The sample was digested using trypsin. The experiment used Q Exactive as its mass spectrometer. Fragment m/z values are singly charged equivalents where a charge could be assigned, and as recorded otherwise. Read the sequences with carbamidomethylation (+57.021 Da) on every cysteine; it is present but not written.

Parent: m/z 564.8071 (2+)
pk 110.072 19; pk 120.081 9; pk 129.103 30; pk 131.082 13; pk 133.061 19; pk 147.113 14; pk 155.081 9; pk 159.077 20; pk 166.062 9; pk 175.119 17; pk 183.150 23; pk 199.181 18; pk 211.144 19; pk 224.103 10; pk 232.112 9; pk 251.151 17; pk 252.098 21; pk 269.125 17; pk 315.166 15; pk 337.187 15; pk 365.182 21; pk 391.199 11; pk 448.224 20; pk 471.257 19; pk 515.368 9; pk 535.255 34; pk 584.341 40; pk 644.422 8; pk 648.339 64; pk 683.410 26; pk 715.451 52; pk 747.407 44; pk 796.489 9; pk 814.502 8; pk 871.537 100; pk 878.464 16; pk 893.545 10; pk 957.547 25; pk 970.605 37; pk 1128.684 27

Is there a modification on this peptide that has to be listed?
Yes - oxidation on M10.

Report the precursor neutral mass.
1127.600 Da; that is (m/z − 1.00728) times 2.

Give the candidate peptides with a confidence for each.
NGPLVISGPM(ox)K
Chance of being right: 99%

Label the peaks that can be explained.
m/z 648.339: y6
m/z 747.407: y7
m/z 584.341: y6-64
m/z 535.255: y5
m/z 129.103: y1-18
m/z 683.410: y7-64
m/z 957.547: y9
m/z 252.098: b3-17
m/z 365.182: b4-17
m/z 448.224: y4
m/z 471.257: y5-64
m/z 269.125: b3
m/z 147.113: y1
m/z 391.199: y3
m/z 893.545: y9-64
m/z 796.489: y8-64

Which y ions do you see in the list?
y1, y3, y4, y5, y6, y7 and y9.